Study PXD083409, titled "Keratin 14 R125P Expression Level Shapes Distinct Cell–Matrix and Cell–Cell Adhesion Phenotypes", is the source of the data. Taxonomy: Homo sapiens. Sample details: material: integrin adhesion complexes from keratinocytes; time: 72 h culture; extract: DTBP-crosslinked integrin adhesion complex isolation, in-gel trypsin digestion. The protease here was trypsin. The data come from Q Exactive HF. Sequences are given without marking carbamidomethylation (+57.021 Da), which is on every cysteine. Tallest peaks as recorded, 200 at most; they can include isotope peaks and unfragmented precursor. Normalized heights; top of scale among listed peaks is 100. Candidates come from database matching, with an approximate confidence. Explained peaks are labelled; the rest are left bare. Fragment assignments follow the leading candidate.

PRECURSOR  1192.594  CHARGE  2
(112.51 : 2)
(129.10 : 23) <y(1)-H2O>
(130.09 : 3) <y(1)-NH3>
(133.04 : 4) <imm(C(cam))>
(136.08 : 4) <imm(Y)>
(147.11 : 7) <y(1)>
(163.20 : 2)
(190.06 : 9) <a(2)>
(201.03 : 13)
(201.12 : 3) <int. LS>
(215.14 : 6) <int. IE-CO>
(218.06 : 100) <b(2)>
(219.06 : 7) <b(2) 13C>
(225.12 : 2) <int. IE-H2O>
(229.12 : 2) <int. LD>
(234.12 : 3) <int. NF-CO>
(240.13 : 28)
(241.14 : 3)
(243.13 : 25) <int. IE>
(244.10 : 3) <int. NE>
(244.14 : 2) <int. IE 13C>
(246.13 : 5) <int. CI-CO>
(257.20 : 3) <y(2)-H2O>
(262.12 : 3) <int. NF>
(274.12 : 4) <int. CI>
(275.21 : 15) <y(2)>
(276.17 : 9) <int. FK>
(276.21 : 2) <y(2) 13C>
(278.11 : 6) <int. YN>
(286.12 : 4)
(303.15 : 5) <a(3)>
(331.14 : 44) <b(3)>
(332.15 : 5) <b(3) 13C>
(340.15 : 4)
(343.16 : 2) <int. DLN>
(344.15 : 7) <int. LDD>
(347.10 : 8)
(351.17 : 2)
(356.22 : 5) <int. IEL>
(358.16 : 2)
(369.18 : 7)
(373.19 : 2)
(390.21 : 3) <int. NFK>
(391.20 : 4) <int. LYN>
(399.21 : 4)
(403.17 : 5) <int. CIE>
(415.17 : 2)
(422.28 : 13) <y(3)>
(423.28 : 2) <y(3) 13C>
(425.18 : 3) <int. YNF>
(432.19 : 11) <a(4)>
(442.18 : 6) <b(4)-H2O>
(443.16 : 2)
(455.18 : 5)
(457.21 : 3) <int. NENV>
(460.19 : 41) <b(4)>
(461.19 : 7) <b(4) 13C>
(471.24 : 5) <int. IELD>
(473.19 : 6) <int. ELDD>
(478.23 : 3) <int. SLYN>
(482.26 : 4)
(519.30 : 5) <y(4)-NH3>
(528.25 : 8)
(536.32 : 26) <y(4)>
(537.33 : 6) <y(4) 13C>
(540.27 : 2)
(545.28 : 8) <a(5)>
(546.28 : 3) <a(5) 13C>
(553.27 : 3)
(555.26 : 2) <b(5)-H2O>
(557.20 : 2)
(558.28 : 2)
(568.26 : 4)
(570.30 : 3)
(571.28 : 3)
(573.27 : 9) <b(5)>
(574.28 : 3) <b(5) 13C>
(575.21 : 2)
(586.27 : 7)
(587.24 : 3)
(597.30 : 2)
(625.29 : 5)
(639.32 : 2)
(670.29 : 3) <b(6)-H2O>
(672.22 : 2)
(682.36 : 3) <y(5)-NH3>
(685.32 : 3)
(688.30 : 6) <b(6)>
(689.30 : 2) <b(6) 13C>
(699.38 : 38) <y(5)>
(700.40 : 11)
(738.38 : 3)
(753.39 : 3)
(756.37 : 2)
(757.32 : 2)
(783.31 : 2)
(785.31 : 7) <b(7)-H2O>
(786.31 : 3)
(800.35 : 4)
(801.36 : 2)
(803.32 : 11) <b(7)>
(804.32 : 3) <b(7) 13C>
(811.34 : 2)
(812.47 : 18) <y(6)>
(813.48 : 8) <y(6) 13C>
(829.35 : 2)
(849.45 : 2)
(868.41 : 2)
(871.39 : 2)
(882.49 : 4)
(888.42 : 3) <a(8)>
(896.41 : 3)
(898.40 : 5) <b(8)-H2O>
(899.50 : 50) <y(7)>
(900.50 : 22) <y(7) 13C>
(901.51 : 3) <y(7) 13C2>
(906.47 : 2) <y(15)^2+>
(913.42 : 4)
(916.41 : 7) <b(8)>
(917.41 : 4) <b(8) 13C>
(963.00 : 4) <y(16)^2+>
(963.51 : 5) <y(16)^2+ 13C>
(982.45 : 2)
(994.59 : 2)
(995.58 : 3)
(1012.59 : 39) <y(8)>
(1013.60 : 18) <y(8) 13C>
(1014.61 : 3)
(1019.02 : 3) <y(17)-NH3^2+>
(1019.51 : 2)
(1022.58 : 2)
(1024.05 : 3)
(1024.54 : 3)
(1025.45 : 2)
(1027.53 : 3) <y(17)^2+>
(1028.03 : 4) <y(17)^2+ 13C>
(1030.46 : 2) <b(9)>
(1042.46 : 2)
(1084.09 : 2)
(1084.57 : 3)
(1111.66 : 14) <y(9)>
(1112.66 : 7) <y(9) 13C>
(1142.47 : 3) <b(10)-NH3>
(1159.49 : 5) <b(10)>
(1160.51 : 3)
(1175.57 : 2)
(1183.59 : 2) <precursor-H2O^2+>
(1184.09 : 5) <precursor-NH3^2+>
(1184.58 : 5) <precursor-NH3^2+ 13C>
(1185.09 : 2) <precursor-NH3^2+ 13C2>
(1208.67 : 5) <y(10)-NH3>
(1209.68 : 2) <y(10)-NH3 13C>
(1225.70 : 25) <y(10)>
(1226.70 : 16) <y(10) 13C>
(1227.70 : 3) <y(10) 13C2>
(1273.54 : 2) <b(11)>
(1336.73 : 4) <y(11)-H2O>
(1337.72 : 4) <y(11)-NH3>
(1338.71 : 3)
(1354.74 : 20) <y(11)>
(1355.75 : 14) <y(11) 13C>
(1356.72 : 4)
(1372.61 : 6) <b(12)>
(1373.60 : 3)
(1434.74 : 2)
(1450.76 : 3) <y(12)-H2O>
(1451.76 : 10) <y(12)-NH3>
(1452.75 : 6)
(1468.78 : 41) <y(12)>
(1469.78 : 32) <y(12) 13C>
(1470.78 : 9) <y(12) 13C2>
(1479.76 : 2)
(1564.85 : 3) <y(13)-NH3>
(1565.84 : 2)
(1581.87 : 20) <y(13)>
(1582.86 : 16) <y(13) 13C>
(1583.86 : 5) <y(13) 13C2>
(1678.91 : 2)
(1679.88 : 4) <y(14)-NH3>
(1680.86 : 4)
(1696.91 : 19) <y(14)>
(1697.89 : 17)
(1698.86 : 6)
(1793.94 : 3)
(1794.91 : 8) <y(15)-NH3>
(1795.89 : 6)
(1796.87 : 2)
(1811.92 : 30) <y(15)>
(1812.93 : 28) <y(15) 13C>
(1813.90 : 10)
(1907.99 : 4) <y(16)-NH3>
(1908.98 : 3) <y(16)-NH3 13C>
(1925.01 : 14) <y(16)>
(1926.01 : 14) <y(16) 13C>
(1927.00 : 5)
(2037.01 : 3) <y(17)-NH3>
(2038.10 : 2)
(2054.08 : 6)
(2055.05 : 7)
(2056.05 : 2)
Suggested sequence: GCIELDDLNENVLSLYNFKK
P(correct): 99%
Next best: n/a
Modified residues: only the fixed ones; Elemental formula: C105H166N26O35S; Calculated mass: 2383.1730 Da; Bonds covered: 18 of 19; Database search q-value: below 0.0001; Organism: Homo sapiens; Measured neutral mass: 2383.173 Da; Order taken from the database: G1-C2